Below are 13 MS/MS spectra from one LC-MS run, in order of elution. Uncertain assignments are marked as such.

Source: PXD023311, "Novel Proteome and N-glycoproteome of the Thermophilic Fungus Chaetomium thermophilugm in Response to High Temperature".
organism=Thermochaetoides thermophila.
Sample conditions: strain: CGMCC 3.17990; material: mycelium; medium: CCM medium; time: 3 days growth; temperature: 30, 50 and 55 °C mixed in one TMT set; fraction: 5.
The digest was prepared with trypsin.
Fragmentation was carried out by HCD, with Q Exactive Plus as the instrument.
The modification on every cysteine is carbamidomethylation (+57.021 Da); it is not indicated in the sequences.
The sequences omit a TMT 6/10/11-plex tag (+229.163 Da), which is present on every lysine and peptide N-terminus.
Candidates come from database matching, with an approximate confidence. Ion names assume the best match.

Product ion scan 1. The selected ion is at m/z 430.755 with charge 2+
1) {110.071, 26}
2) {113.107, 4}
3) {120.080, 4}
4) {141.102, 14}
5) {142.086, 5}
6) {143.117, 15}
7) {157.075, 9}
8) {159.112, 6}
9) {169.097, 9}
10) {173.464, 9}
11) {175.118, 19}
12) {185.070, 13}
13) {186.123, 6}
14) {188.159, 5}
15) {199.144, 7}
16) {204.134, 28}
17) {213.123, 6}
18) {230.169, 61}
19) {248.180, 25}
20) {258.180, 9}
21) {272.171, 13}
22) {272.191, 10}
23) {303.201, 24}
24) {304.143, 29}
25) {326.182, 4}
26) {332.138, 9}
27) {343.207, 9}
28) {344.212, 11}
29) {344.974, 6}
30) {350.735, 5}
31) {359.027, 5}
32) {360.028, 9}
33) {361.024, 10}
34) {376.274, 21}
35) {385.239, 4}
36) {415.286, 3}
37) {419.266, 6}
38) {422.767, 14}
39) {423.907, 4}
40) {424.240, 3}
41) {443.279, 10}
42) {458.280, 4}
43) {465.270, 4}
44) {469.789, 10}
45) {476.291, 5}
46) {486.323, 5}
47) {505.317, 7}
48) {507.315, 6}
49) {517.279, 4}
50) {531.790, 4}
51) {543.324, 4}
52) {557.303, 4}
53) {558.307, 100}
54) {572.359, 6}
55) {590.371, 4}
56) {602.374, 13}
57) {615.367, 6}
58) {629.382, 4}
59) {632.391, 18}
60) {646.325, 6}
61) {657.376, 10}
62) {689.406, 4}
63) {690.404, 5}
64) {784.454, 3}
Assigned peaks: nothing assigned
Best match: none found

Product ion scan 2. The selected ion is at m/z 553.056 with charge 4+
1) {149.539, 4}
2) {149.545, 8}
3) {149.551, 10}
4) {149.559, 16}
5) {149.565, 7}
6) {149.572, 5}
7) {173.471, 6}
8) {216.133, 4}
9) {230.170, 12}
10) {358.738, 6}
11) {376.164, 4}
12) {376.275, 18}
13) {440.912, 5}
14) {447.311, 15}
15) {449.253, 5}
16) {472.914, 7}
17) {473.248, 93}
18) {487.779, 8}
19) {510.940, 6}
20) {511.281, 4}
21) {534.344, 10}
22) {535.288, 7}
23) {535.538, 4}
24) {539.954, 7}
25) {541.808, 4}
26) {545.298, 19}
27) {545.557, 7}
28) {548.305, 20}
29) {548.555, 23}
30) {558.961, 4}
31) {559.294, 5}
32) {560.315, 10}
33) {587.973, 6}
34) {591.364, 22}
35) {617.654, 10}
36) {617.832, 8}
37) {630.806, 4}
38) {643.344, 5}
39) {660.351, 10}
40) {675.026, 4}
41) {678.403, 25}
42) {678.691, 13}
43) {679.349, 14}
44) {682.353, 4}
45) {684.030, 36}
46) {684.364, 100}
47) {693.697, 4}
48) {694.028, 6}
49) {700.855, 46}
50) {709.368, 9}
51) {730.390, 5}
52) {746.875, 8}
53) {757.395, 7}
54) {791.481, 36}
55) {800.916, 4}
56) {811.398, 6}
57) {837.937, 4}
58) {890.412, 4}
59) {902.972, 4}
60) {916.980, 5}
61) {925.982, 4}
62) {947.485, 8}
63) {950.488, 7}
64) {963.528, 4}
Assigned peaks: nothing assigned
Best match: no reliable match

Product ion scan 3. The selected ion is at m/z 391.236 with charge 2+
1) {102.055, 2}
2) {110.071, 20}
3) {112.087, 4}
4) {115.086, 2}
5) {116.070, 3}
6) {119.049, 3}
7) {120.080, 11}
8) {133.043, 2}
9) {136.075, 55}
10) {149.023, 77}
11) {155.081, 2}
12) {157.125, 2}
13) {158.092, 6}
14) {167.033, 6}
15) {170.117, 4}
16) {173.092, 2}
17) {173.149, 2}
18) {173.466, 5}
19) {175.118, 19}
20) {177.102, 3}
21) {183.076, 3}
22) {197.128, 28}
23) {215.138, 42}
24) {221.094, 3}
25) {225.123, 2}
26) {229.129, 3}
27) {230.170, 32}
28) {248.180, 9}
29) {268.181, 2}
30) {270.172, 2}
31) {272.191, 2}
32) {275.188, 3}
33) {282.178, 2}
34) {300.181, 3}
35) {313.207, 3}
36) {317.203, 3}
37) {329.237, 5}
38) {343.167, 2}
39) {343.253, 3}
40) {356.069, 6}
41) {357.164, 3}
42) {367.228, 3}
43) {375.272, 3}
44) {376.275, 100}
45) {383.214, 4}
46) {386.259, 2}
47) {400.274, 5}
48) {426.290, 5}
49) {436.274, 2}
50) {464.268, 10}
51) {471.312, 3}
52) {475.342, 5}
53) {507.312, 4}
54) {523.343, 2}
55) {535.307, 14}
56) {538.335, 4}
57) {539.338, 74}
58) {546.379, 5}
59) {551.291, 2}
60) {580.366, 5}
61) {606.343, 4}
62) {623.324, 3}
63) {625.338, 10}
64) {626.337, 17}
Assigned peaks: nothing assigned
Best match: no confident match

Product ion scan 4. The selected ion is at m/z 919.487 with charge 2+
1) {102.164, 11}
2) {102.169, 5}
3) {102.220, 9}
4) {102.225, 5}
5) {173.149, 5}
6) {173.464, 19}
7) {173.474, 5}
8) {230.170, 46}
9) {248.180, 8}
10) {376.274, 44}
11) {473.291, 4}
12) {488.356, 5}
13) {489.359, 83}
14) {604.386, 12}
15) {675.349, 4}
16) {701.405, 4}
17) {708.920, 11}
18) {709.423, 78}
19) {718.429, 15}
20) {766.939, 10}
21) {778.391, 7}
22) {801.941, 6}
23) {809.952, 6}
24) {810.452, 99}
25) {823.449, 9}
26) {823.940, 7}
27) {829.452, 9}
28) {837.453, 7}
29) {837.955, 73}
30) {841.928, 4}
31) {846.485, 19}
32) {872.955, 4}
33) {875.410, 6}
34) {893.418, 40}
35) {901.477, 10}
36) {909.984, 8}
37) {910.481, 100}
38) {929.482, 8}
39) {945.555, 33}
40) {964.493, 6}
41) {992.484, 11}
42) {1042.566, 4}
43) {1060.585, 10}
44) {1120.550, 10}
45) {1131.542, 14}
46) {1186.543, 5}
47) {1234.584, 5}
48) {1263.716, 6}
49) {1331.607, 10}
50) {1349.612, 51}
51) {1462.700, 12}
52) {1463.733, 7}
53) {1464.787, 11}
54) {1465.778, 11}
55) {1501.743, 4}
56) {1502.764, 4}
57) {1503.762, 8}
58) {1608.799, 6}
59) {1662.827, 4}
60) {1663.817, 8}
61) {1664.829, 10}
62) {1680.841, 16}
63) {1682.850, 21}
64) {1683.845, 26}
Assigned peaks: nothing assigned
Best match: unassigned

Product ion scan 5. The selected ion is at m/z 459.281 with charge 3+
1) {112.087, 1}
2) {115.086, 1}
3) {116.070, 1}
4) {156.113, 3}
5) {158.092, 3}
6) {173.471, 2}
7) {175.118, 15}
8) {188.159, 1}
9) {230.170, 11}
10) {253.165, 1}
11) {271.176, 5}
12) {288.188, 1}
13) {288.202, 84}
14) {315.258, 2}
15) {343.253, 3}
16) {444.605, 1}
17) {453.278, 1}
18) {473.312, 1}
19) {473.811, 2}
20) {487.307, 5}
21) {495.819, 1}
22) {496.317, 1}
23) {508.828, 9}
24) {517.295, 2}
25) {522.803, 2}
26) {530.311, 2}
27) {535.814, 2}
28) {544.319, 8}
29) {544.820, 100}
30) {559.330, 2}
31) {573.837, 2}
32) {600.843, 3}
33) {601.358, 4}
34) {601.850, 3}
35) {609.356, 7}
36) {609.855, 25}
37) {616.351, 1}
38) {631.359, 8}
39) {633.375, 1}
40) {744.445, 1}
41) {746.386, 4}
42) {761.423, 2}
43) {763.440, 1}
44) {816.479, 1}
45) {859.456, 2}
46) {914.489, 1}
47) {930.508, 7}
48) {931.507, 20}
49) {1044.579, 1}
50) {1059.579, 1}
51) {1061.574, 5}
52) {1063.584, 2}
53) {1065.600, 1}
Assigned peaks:
ion	m/z
y1 +R	175.12
y2 +L	288.20
y7++	517.30
b1 +L	343.25
b3 +DT	559.33
b4 +G	616.35
b5++ +K	487.31
b6++ +D	544.82
b7++ +L	601.36
y1-NH3	158.09
y2-NH3	271.18
b6-H2O++	535.81
a1	315.26
precursor-H2O+++	453.28
internal GKD	530.31
internal DTGK	631.36
immonium R-NH3	112.09
intact tag	230.17
Best match: LDTGKDLR
Assignment confidence: fairly high
Lower-ranked matches: none in contention
PTMs: only the fixed ones
Chemical formula: C54[13C]8H108N14[15N]2O18
Backbone bonds with an ion: 6 of 7
Source protein: Heat shock protein hsp90-like protein (CTHT_0068330, G0SH15)

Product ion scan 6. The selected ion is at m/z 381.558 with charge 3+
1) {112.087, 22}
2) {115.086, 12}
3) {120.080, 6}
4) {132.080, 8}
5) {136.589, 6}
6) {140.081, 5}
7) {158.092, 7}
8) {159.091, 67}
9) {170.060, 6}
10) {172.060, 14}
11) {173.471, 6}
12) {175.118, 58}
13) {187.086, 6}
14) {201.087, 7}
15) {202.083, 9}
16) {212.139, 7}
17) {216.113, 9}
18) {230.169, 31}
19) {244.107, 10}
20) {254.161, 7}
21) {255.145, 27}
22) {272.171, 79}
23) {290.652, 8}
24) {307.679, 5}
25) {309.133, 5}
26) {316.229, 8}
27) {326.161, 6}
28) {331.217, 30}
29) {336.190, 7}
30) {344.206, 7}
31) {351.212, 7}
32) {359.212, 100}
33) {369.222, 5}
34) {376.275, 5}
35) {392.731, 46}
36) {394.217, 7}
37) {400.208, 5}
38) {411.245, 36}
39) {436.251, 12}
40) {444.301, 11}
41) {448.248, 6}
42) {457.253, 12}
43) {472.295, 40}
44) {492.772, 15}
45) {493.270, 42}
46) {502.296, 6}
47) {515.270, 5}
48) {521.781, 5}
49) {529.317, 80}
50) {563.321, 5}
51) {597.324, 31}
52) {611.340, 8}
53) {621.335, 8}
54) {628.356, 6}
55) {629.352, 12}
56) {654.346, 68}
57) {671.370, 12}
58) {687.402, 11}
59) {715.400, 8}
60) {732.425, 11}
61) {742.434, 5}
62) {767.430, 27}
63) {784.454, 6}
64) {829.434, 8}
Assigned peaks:
ion	m/z
y1 +R	175.12
y2 +P	272.17
y2++	136.59
y4++ +WR	307.68
y5 +G	671.37
y5++	336.19
y6 +L	784.45
y6++	392.73
b1 +E	359.21
b2 +L	472.30
b3 +G	529.32
b4 +W	715.40
b5++ +R	436.25
y1-NH3	158.09
y2-H2O	254.16
y2-NH3	255.15
y3-NH3	411.25
y4-NH3	597.32
y5-NH3	654.35
y6-NH3	767.43
a1	331.22
a2	444.30
a4	687.40
internal GW-CO	216.11
internal GW	244.11
internal GWR	400.21
immonium R-NH3	112.09
immonium W	159.09
intact tag	230.17
Best match: ELGWRPR
Assignment confidence: fairly high
Lower-ranked matches: none in contention
PTMs: only the fixed ones
Chemical formula: C49[13C]4H84N15[15N]O12
Backbone bonds with an ion: 6 of 6

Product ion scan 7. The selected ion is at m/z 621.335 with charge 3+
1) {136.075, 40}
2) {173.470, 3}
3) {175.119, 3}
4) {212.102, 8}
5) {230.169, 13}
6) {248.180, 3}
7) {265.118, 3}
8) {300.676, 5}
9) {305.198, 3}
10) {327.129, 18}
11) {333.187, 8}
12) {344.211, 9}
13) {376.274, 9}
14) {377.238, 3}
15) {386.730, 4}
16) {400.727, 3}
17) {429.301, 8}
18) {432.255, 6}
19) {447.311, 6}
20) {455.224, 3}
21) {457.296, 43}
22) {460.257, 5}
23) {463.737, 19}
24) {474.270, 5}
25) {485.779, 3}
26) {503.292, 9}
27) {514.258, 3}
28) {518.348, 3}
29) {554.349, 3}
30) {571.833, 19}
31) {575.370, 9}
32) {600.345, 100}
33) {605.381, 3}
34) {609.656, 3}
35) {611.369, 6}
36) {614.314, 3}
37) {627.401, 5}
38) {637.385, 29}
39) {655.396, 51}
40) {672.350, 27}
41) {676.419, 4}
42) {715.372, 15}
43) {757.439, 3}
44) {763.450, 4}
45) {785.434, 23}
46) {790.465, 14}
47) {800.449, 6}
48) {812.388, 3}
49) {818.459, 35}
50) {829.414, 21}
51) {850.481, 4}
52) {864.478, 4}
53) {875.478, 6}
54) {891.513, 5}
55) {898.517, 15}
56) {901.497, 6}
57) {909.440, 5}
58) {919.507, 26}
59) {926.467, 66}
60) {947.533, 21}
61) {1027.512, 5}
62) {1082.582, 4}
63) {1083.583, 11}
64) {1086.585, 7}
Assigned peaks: nothing assigned
Best match: not identified

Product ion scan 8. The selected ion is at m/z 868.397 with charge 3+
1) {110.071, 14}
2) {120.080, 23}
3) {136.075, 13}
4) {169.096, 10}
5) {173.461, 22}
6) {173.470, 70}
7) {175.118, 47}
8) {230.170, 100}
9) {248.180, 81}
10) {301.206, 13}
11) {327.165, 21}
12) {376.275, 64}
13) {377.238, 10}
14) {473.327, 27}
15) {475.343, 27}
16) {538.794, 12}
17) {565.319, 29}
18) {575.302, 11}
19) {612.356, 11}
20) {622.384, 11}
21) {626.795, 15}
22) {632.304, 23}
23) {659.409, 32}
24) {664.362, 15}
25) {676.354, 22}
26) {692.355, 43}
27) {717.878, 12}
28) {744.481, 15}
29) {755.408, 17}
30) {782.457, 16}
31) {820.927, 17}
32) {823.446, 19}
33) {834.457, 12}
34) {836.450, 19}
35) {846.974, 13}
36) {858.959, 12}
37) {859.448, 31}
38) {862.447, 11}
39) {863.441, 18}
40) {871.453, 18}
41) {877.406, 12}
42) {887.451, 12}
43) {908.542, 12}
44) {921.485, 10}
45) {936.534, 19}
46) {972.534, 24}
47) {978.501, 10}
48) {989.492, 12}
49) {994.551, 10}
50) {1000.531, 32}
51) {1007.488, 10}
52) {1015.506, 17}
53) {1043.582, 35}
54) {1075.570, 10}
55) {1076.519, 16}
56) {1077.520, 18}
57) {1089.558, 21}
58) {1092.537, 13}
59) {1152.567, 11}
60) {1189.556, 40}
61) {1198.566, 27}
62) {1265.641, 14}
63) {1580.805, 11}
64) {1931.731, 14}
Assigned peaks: nothing assigned
Best match: unassigned

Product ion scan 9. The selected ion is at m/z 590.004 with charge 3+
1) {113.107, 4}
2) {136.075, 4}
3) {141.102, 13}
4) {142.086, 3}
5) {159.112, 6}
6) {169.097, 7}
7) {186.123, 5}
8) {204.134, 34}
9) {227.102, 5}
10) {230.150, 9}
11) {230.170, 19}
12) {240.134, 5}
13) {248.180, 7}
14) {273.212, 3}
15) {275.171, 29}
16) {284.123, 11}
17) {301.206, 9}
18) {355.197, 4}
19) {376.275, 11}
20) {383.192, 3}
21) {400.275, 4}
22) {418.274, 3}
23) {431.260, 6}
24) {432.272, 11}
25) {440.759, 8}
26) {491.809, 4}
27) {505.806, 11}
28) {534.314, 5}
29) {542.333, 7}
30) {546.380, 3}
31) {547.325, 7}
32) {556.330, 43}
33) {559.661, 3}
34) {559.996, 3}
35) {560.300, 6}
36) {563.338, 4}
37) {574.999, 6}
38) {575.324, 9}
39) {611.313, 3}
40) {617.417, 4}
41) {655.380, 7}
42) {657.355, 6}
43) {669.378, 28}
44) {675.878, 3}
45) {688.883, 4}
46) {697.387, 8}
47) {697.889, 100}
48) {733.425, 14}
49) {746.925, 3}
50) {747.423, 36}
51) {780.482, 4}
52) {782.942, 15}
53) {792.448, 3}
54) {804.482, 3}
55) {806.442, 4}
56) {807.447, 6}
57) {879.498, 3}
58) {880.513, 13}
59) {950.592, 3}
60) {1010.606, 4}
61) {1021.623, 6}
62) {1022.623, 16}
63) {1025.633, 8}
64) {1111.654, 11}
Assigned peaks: nothing assigned
Best match: unknown
Seems to contain ions of: GLYAGIK (2+, m/z 590.38): y1 376.28, b2 400.28, y3 546.38, b3 563.34, y4 617.42, y5 780.48, b6 804.48

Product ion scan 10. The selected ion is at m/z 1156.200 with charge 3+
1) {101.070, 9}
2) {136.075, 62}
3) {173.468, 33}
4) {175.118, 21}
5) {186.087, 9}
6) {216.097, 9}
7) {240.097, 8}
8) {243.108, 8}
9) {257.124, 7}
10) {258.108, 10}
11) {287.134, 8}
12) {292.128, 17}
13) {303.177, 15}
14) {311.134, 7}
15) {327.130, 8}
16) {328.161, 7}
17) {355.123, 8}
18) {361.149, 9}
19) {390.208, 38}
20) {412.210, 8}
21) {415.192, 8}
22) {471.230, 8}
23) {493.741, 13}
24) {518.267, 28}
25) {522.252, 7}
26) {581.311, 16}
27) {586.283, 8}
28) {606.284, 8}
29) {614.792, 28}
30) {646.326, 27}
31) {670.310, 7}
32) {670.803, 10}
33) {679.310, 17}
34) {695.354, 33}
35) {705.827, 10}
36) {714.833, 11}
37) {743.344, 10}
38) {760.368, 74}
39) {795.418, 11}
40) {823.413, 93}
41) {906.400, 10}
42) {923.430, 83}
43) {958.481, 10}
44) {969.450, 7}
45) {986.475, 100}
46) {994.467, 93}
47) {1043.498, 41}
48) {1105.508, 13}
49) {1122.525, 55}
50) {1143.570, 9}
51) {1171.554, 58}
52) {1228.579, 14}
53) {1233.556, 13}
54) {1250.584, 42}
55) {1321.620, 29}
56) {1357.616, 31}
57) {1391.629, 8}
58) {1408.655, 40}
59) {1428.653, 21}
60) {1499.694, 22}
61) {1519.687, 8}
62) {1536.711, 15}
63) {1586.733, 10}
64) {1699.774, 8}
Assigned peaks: nothing assigned
Best match: unknown

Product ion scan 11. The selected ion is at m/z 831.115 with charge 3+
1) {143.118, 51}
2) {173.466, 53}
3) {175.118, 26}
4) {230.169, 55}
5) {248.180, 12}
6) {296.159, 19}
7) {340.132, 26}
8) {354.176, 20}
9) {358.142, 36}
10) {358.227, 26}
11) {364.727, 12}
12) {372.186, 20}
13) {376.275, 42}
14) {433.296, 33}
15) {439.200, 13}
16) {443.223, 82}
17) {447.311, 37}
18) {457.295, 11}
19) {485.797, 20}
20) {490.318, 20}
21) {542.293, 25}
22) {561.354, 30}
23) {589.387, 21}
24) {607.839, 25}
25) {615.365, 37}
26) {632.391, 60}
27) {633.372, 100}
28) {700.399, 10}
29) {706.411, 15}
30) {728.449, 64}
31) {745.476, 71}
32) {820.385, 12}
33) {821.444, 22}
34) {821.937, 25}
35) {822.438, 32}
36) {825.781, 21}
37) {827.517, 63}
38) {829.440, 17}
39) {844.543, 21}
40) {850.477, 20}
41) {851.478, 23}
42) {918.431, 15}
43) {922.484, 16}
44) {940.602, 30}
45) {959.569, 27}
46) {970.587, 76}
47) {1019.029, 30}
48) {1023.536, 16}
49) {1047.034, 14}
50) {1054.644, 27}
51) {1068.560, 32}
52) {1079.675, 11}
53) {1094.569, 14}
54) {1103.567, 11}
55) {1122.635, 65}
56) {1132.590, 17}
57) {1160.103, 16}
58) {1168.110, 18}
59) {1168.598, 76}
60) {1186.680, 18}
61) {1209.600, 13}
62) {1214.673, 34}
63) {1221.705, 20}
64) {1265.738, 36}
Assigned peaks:
ion	m/z
y1 +R	175.12
y7	850.48
b1 +Q	358.23
b2 +V	457.30
b4 +GW	700.40
b5 +E	829.44
b11++	821.44
intact tag	230.17
Best match: QVGWEGPKGEDFNTSLLR
Assignment confidence: medium
Lower-ranked matches: none in contention

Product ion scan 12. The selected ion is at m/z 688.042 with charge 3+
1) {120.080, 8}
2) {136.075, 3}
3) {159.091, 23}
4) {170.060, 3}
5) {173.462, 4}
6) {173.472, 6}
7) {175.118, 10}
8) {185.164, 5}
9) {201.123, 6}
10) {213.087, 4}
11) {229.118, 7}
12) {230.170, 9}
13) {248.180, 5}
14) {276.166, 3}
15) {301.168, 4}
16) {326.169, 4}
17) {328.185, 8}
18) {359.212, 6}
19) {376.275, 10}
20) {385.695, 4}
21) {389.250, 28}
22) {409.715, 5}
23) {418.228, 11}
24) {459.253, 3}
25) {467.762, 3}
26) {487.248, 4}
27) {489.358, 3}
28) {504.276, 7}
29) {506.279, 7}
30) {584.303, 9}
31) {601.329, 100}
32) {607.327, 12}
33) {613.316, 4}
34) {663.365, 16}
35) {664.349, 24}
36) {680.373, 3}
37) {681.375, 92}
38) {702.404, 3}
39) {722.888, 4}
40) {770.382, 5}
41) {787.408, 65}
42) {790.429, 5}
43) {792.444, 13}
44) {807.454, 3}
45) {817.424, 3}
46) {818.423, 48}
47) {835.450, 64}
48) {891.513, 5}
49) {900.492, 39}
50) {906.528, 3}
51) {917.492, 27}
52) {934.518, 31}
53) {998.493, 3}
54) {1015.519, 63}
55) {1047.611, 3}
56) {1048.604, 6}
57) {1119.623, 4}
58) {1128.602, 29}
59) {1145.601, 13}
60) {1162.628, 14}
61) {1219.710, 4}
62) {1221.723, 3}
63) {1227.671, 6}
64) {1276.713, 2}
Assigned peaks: nothing assigned
Best match: no confident match

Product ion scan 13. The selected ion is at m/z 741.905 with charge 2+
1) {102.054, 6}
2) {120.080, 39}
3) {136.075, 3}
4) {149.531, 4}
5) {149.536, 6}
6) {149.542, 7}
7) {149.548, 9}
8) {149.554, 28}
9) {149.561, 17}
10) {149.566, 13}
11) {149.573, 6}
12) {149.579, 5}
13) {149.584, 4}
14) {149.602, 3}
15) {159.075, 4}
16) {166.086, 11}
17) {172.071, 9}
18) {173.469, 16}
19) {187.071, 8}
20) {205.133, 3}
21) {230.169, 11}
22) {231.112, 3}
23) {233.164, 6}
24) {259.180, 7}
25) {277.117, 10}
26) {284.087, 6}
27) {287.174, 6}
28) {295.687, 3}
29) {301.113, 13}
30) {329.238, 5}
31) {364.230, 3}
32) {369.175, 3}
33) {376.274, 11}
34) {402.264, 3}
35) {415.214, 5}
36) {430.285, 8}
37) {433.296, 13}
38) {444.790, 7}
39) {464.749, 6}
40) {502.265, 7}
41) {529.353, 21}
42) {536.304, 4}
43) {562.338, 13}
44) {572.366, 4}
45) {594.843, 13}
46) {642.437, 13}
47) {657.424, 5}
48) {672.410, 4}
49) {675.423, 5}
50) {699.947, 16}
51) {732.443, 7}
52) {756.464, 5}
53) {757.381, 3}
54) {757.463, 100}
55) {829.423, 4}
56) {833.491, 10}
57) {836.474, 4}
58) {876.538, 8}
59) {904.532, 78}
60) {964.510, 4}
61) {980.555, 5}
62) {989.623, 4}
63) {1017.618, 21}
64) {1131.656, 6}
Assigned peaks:
ion	m/z
y1 +F	166.09
b1 +V	329.24
b2 +T	430.29
b3 +V	529.35
b4 +L	642.44
b5 +D	757.46
b6 +F	904.53
b7 +I	1017.62
b8 +N	1131.66
y2-H2O	277.12
a6	876.54
a7	989.62
internal GE-CO	159.08
internal NG	172.07
internal GE	187.07
internal NGE	301.11
immonium E	102.05
immonium F	120.08
intact tag	230.17
Best match: VTVLDFINGEF
Assignment confidence: high
Lower-ranked matches: none in contention
PTMs: only the fixed ones
Chemical formula: C67[13C]4H108N13[15N]O20
Backbone bonds with an ion: 9 of 10
Source protein: Stress-response A/B barrel domain-containing protein (CTHT_0071890, G0SFR9)